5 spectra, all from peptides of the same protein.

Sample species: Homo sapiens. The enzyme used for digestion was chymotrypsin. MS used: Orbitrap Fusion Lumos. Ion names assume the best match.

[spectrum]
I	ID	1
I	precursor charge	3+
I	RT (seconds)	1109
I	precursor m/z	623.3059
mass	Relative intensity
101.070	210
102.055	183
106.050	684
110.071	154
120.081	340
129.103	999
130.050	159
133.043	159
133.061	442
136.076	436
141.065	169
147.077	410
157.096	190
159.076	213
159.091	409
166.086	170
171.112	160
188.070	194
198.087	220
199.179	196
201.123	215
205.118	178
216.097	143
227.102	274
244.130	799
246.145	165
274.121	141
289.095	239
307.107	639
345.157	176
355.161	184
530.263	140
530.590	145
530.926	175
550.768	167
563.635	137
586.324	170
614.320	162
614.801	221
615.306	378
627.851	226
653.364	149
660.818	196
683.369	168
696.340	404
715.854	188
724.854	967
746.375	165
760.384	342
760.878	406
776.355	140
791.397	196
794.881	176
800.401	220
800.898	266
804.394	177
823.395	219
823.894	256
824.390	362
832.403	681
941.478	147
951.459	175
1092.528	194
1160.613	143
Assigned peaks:
106.050  y1
205.118  y2
345.157  b3
586.324  b5
1160.613  b10
660.818  b11²⁺
696.340  b12²⁺
724.854  b13²⁺
760.384  b14²⁺
832.403  b16²⁺
244.130  y3-H2O
530.263  y7-H2O
804.394  y16-NH3²⁺
715.854  b13-H2O²⁺
794.881  b15-H2O²⁺
823.395  b16-H2O²⁺
823.894  b16-NH3²⁺
198.087  internal GAS-H2O
216.097  internal GAS
289.095  internal C[+57.0215]AG
133.043  imm C(cam)
159.091  imm W
824.390  b16-NH3²⁺+i
Candidates, best first:
1. WGTKIKDAM[+15.9949]IC[+57.0215]AGASGVS, probability 99%

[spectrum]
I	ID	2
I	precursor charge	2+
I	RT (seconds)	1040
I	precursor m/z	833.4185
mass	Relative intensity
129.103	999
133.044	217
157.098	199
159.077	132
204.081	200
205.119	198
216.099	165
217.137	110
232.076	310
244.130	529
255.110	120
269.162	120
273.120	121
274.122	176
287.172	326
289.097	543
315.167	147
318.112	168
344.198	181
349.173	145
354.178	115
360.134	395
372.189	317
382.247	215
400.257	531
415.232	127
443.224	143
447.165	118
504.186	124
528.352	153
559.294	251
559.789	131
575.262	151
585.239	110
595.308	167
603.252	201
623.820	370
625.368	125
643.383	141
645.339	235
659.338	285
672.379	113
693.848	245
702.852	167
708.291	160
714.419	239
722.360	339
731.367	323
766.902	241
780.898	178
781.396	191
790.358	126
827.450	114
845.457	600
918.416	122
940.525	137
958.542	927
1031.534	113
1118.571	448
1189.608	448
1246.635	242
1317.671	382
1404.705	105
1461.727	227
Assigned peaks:
205.119  y2
349.173  y4
159.077  b2
287.172  b3
400.257  b4
528.352  b5
643.383  b6
714.419  b7
845.457  b8
958.542  b9
1118.571  b10
559.789  b10²⁺
1189.608  b11
595.308  b11²⁺
1246.635  b12
623.820  b12²⁺
1317.671  b13
659.338  b13²⁺
1404.705  b14
702.852  b14²⁺
1461.727  b15
731.367  b15²⁺
780.898  b16²⁺
244.130  y3-H2O
269.162  b3-H2O
382.247  b4-H2O
625.368  b6-H2O
827.450  b8-H2O
940.525  b9-H2O
693.848  b14-H2O²⁺
722.360  b15-H2O²⁺
129.103  internal GV-CO
157.098  internal GV
204.081  internal C[+57.0215]A-CO
216.099  internal GAS
232.076  internal C[+57.0215]A
273.120  internal GASG
274.122  internal IC[+57.0215]
289.097  internal C[+57.0215]AG
315.167  internal KDA
318.112  internal DAM
360.134  internal C[+57.0215]AGA
133.044  imm C(cam)
781.396  b16²⁺+i
Candidates, best first:
1. GTKIKDAMIC[+57.0215]AGASGVS, probability 99%

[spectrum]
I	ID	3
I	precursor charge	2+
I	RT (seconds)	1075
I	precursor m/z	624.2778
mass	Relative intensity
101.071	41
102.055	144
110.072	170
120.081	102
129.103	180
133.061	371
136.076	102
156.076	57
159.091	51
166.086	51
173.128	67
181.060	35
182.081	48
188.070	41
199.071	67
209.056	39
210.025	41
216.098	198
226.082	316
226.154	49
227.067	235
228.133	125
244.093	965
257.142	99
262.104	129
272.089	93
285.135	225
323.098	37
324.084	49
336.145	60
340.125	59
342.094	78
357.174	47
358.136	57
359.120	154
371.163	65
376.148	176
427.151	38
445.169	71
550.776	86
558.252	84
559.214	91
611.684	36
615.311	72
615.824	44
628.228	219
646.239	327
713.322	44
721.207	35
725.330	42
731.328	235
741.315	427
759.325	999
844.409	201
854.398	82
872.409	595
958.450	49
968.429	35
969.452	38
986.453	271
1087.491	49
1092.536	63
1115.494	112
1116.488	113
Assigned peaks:
133.061  y1
262.104  y2
376.148  y3
285.135  b2
445.169  b3
559.214  b5
646.239  b6
759.325  b7
872.409  b8
986.453  b9
1115.494  b10
558.252  b10²⁺
244.093  y2-H2O
358.136  y3-H2O
359.120  y3-NH3
427.151  b3-H2O
628.228  b6-H2O
741.315  b7-H2O
371.163  b7-H2O²⁺
854.398  b8-H2O
257.142  a2
731.328  a7
228.133  internal IN
102.055  imm E
110.072  imm H
120.081  imm F
1116.488  b10+i
Candidates, best first:
1. HFC[+57.0215]GGSLINEN, probability 99%

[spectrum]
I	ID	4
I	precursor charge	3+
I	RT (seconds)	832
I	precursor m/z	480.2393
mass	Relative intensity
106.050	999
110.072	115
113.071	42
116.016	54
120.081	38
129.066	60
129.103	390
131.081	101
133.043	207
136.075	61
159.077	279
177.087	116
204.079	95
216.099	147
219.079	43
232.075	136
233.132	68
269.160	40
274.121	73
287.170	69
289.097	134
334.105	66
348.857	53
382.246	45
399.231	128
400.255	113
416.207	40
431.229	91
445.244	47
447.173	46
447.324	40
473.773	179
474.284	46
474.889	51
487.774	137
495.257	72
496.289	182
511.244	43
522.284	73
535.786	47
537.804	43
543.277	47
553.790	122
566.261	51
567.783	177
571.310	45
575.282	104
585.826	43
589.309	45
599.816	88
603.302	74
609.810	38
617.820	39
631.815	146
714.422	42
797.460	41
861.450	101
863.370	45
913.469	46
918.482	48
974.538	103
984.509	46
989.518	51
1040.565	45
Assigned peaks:
106.050  y1
177.087  y2
159.077  b2
287.170  b3
400.255  b4
714.422  b7
861.450  b8
431.229  b8²⁺
974.538  b9
487.774  b9²⁺
567.783  b10²⁺
603.302  b11²⁺
631.815  b12²⁺
216.099  y3-H2O
447.173  y5-H2O
269.160  b3-H2O
382.246  b4-H2O
131.081  a2
129.066  internal AG
204.079  internal C[+57.0215]A-CO
219.079  internal AM[+15.9949]
232.075  internal C[+57.0215]A
274.121  internal IC[+57.0215]
289.097  internal C[+57.0215]AG
334.105  internal DAM[+15.9949]
133.043  imm C(cam)
Candidates, best first:
1. GTKIKDAM[+15.9949]IC[+57.0215]AGAS, probability 99%

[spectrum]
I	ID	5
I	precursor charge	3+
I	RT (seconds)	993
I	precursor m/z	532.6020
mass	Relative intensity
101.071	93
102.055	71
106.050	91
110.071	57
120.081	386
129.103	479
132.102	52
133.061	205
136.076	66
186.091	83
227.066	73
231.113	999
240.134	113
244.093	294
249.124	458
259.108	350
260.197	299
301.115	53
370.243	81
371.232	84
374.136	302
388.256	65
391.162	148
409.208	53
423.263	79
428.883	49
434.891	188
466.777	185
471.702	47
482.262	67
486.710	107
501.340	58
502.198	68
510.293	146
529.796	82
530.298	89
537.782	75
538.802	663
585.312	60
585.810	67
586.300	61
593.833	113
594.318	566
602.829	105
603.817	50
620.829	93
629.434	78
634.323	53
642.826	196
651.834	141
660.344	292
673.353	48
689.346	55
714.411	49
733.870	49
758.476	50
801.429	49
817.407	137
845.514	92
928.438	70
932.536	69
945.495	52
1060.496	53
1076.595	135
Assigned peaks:
132.102  y1
260.197  y2
388.256  y3
501.340  y4
629.434  y5
758.476  y6
845.514  y7
423.263  y7²⁺
932.536  y8
466.777  y8²⁺
510.293  y9²⁺
1076.595  y10
538.802  y10²⁺
602.829  y11²⁺
660.344  y12²⁺
733.870  y13²⁺
370.243  y3-H2O
371.232  y3-NH3
529.796  y10-H2O²⁺
593.833  y11-H2O²⁺
594.318  y11-NH3²⁺
651.834  y12-NH3²⁺
259.108  b2-H2O
374.136  b3-H2O
502.198  b4-H2O
102.055  a1
249.124  a2
244.093  internal DQ
301.115  internal DQG
391.162  internal FDQ
101.071  imm Q
120.081  imm F
530.298  y10-H2O²⁺+i
Candidates, best first:
1. EFDQGSSSEKIQKL, probability 99%

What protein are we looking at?
Chymotrypsinogen A (P00766, Bos taurus).

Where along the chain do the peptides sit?
HFCGGSLINEN (40-50), EFDQGSSSEKIQKL (70-83), WGTKIKDAMICAGASGVS (172-189), GTKIKDAMICAGAS (173-186), GTKIKDAMICAGASGVS (173-189).

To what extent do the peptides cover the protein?
Together they cover 43 out of 245 residues (18%).